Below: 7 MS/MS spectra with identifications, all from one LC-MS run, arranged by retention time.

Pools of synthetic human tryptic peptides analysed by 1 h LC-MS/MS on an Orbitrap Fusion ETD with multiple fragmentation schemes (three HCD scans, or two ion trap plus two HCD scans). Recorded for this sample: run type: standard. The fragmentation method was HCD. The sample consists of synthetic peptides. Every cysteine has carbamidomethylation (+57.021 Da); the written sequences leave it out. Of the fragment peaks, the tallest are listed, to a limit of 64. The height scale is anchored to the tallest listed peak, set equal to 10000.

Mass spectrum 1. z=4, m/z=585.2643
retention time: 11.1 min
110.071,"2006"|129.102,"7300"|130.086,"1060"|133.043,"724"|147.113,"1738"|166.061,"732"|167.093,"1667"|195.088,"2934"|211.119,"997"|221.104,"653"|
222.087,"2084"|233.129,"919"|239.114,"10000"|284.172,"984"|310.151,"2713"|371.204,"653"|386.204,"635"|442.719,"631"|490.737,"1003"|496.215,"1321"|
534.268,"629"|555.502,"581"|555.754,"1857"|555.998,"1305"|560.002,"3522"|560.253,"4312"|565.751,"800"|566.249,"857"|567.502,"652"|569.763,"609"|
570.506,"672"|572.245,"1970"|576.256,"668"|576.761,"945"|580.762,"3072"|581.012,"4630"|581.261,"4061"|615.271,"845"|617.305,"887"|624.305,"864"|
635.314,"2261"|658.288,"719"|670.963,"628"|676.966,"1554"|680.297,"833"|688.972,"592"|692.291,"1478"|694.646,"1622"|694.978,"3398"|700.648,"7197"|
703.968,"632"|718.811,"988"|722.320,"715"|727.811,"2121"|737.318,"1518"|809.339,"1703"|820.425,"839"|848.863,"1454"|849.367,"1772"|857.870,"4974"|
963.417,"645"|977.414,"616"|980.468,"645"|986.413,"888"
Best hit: THAGEKPYACNECGKTYSHK (confidence 0.99)
Fragment annotation: [(110.071, "immonium H"), (129.102, "y1-H2O"), (130.086, "y1-NH3"), (133.043, "immonium C(cam)"), (147.113, "y1"), (211.119, "a2"), (221.104, "b2-H2O"), (239.114, "b2"), (284.172, "y2"), (310.151, "b3"), (371.204, "y3"), (386.204, "internal-AGEK"), (442.719, "b8(2+)"), (490.737, "y8(2+)"), (496.215, "b5"), (534.268, "y4"), (560.002, "y19(4+)"), (560.253, "y19(4+) 13C"), (572.245, "y14(3+)"), (580.762, "precursor-H2O(4+)"), (581.012, "precursor-NH3(4+)"), (581.261, "precursor-NH3(4+) 13C"), (615.271, "b11(2+)"), (617.305, "y5-H2O"), (624.305, "b6"), (635.314, "y5"), (676.966, "y17(3+)"), (692.291, "y11(2+)"), (700.648, "y18(3+)"), (718.811, "y12-H2O(2+)"), (727.811, "y12(2+)"), (809.339, "y13(2+)"), (820.425, "y7"), (848.863, "y14-H2O(2+)"), (849.367, "y14-H2O(2+) 13C"), (857.870, "y14(2+)"), (980.468, "y8")]

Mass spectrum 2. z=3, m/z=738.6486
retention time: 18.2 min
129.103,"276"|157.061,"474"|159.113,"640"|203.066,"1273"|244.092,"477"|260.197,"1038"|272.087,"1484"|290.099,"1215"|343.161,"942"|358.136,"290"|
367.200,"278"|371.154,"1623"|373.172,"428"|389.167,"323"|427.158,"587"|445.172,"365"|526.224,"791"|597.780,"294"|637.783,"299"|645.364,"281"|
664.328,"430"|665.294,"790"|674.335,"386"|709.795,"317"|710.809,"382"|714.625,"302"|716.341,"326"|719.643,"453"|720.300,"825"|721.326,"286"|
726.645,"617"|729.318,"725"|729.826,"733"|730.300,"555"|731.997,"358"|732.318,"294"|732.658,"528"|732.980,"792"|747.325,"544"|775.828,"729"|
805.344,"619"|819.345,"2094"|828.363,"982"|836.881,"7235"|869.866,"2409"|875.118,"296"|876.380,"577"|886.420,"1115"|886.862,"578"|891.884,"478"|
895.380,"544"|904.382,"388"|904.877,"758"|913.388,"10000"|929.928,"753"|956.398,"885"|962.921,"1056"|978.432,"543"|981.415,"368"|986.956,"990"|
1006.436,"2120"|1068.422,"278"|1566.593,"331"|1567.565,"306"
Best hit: SDSVSTSDEDSQSEDRNDLK (confidence 0.90)
Fragment annotation: [(129.103, "y1-H2O"), (203.066, "b2"), (260.197, "y2"), (272.087, "b3-H2O"), (290.099, "b3"), (343.161, "internal-NDL"), (371.154, "b4-H2O"), (389.167, "b4"), (645.364, "y5"), (709.795, "y12-NH3(2+)"), (732.980, "precursor-NH3(3+)"), (775.828, "y13(2+)"), (819.345, "y14(2+)"), (869.866, "y15(2+)"), (904.382, "y16-H2O(2+)"), (904.877, "y16-NH3(2+)"), (913.388, "y16(2+)"), (962.921, "y17(2+)"), (1006.436, "y18(2+)")]

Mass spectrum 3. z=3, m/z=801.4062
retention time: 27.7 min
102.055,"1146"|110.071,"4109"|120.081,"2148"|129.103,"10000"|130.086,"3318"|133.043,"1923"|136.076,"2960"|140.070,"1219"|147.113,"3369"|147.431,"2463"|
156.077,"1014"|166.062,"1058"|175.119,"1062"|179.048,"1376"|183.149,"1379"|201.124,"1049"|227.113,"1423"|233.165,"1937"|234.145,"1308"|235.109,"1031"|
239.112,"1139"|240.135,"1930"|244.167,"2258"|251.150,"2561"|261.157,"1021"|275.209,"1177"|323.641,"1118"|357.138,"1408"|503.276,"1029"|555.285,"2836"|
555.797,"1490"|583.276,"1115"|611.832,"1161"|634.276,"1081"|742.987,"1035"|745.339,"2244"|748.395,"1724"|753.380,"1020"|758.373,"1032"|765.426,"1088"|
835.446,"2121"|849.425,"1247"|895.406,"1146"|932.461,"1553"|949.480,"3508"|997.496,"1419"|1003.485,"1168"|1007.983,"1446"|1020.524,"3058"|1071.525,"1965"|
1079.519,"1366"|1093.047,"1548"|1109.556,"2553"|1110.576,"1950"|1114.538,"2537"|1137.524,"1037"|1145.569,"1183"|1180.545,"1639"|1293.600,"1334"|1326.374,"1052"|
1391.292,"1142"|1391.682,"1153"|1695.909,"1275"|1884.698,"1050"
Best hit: IFTHRPIEDLCANSPRNYAK (confidence 0.90)
Fragment annotation: [(102.055, "immonium E"), (110.071, "immonium H"), (120.081, "immonium F"), (129.103, "y1-H2O"), (130.086, "y1-NH3"), (133.043, "immonium C(cam)"), (136.076, "immonium Y"), (147.113, "y1"), (201.124, "y2-NH3"), (233.165, "a2"), (261.157, "b2"), (555.285, "b9(2+)"), (611.832, "b10(2+)"), (748.395, "y6"), (835.446, "y7"), (932.461, "y8-NH3"), (949.480, "y8"), (1003.485, "y9-NH3"), (1020.524, "y9"), (1071.525, "y18(2+)"), (1093.047, "b18(2+)"), (1109.556, "b9"), (1180.545, "y10")]

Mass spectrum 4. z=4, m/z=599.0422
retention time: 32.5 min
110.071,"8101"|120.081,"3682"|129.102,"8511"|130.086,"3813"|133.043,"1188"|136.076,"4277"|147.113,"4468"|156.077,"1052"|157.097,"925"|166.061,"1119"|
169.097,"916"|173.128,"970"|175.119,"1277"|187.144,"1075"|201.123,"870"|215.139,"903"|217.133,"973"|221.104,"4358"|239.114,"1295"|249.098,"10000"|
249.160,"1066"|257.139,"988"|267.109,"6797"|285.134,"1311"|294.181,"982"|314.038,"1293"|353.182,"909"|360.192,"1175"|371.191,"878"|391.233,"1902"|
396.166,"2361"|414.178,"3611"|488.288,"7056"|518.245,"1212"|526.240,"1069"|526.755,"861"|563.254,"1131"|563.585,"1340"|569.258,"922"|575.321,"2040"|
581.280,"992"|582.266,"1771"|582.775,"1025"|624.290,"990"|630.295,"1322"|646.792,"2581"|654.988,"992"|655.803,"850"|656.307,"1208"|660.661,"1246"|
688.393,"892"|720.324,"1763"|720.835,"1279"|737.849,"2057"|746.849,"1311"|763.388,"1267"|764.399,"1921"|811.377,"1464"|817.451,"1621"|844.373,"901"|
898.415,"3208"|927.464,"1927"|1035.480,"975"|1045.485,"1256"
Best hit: EHFPAGRNTWDHQEISPPFK (confidence 0.99)
Fragment annotation: [(110.071, "immonium H"), (120.081, "immonium F"), (129.102, "y1-H2O"), (130.086, "y1-NH3"), (147.113, "y1"), (169.097, "internal-PA"), (173.128, "internal-IS-CO"), (201.123, "internal-IS"), (239.114, "a2"), (249.098, "b2-H2O"), (257.139, "internal-HF-CO"), (267.109, "b2"), (285.134, "internal-HF"), (294.181, "y2"), (353.182, "internal-QEI-H2O"), (371.191, "internal-QEI"), (391.233, "y3"), (396.166, "b3-H2O"), (414.178, "b3"), (488.288, "y4"), (526.240, "b13(3+)"), (569.258, "b14(3+)"), (575.321, "y5"), (582.266, "b5"), (656.307, "b11(2+)"), (660.661, "y17(3+)"), (688.393, "y6"), (817.451, "y7"), (844.373, "b14-H2O(2+)")]

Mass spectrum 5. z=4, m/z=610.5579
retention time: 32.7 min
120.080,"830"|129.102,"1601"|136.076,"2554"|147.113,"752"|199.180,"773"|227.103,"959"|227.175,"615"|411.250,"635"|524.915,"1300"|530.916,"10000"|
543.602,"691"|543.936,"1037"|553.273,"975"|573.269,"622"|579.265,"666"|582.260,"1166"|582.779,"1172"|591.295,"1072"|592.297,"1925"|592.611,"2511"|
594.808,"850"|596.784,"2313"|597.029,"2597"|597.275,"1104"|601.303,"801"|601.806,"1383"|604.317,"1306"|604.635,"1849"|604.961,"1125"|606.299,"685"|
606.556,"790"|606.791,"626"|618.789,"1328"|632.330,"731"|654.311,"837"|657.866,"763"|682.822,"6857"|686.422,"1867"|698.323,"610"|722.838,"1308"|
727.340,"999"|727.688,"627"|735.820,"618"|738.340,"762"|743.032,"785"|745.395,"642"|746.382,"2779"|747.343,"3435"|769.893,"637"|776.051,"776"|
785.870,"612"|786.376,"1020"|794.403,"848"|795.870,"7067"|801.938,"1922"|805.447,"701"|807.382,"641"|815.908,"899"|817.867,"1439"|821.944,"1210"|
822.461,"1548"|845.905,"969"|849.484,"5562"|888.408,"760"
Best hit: TTLRITYPEGAMQRPEQYER (confidence 0.90)
Fragment annotation: [(136.076, "immonium Y"), (227.103, "internal-PE"), (530.916, "y13(3+)"), (553.273, "y8(2+)"), (606.299, "precursor-NH3(4+)"), (606.556, "precursor-NH3(4+) 13C"), (618.789, "y9(2+)"), (654.311, "y10(2+)"), (682.822, "y11(2+)"), (686.422, "b6"), (738.340, "y12-H2O(2+)"), (746.382, "y18(3+)"), (747.343, "y12(2+)"), (795.870, "y13(2+)"), (849.484, "b7")]

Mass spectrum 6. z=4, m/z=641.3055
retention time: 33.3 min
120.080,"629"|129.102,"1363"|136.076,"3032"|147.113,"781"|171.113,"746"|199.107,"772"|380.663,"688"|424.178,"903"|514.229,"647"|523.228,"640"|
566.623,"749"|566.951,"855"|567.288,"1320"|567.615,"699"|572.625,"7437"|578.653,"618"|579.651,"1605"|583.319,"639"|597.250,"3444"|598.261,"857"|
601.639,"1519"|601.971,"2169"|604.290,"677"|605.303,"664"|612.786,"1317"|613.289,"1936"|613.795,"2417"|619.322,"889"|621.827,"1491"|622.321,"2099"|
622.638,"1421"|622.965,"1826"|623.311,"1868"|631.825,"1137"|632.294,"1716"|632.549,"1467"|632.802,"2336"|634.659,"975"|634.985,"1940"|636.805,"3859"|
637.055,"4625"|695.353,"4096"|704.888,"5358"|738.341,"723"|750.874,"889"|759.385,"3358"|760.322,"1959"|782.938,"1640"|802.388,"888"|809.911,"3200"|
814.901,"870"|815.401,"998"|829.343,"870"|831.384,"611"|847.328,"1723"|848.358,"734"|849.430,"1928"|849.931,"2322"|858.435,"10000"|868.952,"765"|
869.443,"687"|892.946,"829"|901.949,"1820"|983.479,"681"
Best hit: PTDGPEYSPTQFQEQRLEHFR (confidence 0.90)
Fragment annotation: [(120.080, "immonium F"), (136.076, "immonium Y"), (171.113, "a2"), (199.107, "b2"), (572.625, "y13(3+)"), (597.250, "b6"), (601.639, "y14(3+)"), (601.971, "y14(3+) 13C"), (621.827, "y9(2+)"), (636.805, "precursor-H2O(4+)"), (637.055, "precursor-NH3(4+)"), (695.353, "y10(2+)"), (750.874, "y11-NH3(2+)"), (759.385, "y11(2+)"), (760.322, "b7"), (809.911, "y12(2+)"), (829.343, "b8-H2O"), (849.430, "y13-H2O(2+)"), (849.931, "y13-NH3(2+)"), (858.435, "y13(2+)"), (892.946, "y14-H2O(2+)"), (901.949, "y14(2+)"), (983.479, "y15(2+)")]

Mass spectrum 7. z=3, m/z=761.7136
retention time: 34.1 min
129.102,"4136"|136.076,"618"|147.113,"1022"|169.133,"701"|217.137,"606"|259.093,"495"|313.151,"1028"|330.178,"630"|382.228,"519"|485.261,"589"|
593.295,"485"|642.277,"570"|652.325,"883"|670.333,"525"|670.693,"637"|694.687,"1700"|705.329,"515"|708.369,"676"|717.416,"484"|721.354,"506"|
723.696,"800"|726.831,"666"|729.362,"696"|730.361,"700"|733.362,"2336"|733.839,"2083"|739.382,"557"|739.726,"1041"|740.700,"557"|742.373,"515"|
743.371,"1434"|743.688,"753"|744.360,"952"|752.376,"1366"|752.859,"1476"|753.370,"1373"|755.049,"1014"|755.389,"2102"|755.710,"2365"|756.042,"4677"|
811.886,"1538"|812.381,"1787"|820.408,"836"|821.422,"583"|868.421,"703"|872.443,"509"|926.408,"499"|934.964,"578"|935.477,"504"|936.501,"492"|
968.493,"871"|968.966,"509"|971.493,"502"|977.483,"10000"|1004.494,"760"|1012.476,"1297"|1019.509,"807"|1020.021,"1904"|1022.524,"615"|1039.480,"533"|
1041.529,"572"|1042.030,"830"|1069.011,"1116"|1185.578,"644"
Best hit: NSKPNELESVYSGDRAFIEK (confidence 0.90)
Fragment annotation: [(129.102, "y1-H2O"), (136.076, "immonium Y"), (147.113, "y1"), (313.151, "b3-NH3"), (330.178, "b3"), (382.228, "y6(2+)"), (593.295, "y10(2+)"), (694.687, "y18(3+)"), (723.696, "y19(3+)"), (755.710, "precursor-H2O(3+)"), (756.042, "precursor-NH3(3+)"), (968.966, "y17-NH3(2+)"), (977.483, "y17(2+)"), (1004.494, "b18(2+)"), (1022.524, "y9"), (1041.529, "y18(2+)"), (1042.030, "y18(2+) 13C"), (1069.011, "b19(2+)"), (1185.578, "y10")]